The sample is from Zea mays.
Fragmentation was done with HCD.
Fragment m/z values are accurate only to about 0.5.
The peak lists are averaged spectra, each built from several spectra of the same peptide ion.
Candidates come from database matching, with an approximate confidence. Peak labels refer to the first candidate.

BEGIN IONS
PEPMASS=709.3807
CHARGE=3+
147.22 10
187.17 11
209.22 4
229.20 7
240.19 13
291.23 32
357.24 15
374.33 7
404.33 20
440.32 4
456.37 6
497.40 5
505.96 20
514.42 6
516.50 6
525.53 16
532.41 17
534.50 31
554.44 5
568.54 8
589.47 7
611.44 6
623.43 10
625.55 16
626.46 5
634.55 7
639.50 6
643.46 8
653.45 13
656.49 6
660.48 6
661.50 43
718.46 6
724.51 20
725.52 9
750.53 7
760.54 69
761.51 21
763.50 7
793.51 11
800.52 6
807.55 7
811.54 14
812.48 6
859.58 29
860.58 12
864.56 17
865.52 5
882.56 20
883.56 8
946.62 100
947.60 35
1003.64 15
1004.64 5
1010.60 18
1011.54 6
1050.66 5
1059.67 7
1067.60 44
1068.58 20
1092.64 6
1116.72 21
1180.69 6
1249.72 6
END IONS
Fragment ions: {"147.22": "y(1)", "291.23": "y(3)", "404.33": "y(4)", "532.41": "y(5)", "661.50": "y(6)", "760.54": "y(7)", "859.58": "y(8)", "946.62": "y(9)", "1059.67": "y(10)", "1116.72": "y(11)", "374.33": "b(3)", "653.45": "b(6)", "724.51": "b(7)", "811.54": "b(8)", "882.56": "b(9)", "1010.60": "b(10)", "505.96": "b(10)++", "1067.60": "b(11)", "534.50": "b(11)++", "1180.69": "b(12)", "634.55": "b(13)++", "187.17": "y(2)-NH3", "514.42": "y(5)-H2O", "643.46": "y(6)-H2O", "793.51": "b(8)-H2O", "864.56": "b(9)-H2O", "1050.66": "b(11)-NH3", "525.53": "b(11)-H2O++", "1249.72": "b(13)-H2O", "625.55": "b(13)-H2O++", "554.44": "a(5)", "725.52": "b(7) M+1", "761.51": "y(7) M+1", "812.48": "b(8) M+1", "860.58": "y(8) M+1", "865.52": "b(9)-H2O M+1", "883.56": "b(9) M+1", "947.60": "y(9) M+1", "1011.54": "b(10) M+1", "1068.58": "b(11) M+1"}
Proposed peptides:
#1 LM(+15.99)LAHAASAQGISVVEQISGK 99%
Modified residues: oxidation on M2
Chemical formula: C91H156N26O30S
Calculated monoisotopic mass: 2125.1201 Da
Share of listed intensity explained: 82%
Bonds covered: 15 of 20
Stretches of unproven order: L1-L3, A4-A6, S19-G20